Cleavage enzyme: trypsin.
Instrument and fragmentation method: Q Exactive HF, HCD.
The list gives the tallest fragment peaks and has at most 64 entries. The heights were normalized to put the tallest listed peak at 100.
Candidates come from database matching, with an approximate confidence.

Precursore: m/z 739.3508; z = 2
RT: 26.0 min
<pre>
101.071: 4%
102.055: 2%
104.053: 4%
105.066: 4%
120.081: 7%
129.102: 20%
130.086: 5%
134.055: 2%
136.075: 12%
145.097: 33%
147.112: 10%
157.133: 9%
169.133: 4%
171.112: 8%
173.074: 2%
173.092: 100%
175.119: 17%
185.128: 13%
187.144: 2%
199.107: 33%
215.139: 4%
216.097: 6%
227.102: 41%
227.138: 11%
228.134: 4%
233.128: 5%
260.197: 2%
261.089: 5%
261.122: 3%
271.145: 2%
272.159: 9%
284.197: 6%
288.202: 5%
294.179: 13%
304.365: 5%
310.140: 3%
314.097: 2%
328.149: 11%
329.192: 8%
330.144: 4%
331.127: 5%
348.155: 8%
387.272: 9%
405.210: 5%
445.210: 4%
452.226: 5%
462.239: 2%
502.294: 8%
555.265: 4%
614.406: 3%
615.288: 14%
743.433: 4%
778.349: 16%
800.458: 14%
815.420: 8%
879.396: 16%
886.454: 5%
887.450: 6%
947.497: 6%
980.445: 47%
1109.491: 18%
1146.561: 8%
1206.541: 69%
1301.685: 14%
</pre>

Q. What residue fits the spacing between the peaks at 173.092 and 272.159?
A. The gap is 99.067, which matches valine (V), residue mass 99.068.

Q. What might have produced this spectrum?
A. TAVPETTYYNYR
P(correct): 99%
Other candidates: none

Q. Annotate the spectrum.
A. {"b2": 173.092, "y9": 1206.541, "y7": 980.445, "PE internal": 227.102, "PE-CO internal": 199.107, "a2": 145.097, "y8": 1109.491, "y1": 175.119, "y6": 879.396, "y5": 778.349, "y4": 615.288, "Y immonium": 136.075, "PET internal": 328.149, "b3": 272.159, "AV internal": 171.112, "y3": 452.226, "PET-H2O internal": 310.140, "E immonium": 102.055}

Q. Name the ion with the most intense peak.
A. m/z 173.092 is b2: the first 2 residues (TA), charge 1+.